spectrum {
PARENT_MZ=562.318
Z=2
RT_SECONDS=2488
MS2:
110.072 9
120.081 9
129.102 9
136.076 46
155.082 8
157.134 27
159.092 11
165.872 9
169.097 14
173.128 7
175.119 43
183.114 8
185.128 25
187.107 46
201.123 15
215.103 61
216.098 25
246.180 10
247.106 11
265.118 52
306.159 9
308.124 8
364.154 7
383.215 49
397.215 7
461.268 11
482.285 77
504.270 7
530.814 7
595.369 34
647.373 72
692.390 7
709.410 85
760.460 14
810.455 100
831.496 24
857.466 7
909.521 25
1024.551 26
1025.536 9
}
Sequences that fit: {"VDVTNLVAHR": "probable"}
Modifications: none; Molecular formula: C48H82N16O15; Theoretical neutral mass: 1122.6146 Da; Share of listed intensity explained: 61%; Bond coverage: 8 of 9; Observed mass: 1122.621 Da; Peptide ends: one end was not made by the enzyme; Order not fixed by the main ion series: A8-H9
Identified fragments: {"y7": 810.455, "y6": 709.410, "y4": 482.285, "b2": 215.103, "y3": 383.215, "a2": 187.107, "y1": 175.119, "y5": 595.369, "y9": 1024.551, "y8": 909.521, "int(TN)": 216.098, "int(VT)": 201.123, "imm(H)": 110.072, "int(VT-H2O)": 183.114, "y9-NH3²⁺": 504.270, "int(VT-CO)": 173.128, "y6-NH3": 692.390}

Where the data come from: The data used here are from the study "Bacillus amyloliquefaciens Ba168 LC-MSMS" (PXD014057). The specimen is from Bacillus amyloliquefaciens. Sample details: strain: Ba168 (CGMCC 6462); material: culture supernatant proteins; medium: inorganic nitrogen medium (glucose, ammonium sulfate); time: 72 h; extract: ammonium sulfate precipitate, tryptic digest. Protein cleavage by trypsin. Recorded on Q Exactive.